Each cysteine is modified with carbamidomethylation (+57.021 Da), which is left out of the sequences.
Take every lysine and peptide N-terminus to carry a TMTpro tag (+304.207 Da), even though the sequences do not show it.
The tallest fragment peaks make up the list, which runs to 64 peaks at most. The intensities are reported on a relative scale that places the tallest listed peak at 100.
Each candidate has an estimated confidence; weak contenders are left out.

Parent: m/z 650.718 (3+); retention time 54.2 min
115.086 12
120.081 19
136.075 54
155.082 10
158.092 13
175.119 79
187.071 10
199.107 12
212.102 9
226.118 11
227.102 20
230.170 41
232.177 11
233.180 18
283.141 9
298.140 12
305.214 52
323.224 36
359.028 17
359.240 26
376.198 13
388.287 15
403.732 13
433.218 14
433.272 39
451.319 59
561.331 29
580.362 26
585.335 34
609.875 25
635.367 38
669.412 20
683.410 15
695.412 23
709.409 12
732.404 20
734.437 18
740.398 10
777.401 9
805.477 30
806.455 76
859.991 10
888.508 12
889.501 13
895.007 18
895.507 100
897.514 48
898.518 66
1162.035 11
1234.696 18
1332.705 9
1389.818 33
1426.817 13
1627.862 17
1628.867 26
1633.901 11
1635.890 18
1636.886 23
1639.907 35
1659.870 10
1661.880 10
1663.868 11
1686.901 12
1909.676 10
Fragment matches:
175.119 → y1
359.240 → y3
585.335 → y5
732.404 → y6
1389.818 → y9
695.412 → y9^2+
433.272 → b1
561.331 → b2
609.875 → b5^2+
683.410 → b6^2+
158.092 → y1-17
298.140 → PEA internal
120.081 → F immonium
305.214 → intact tag
Peptide call: QQPQKFPEALR - 0.99
Elemental formula: C76[13C]14H146N20[15N]4O23
Calculated monoisotopic mass: 1949.1344 Da
Matched intensity: 27%
Protein: Integrin alpha-M (ITGAM, P11215)
Protein's organism: Homo sapiens
Neutral mass: 1949.132 Da

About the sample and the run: The material is from Homo sapiens. Protein cleavage by trypsin. Note that the data were acquired on Orbitrap Exploris 480 with HCD fragmentation.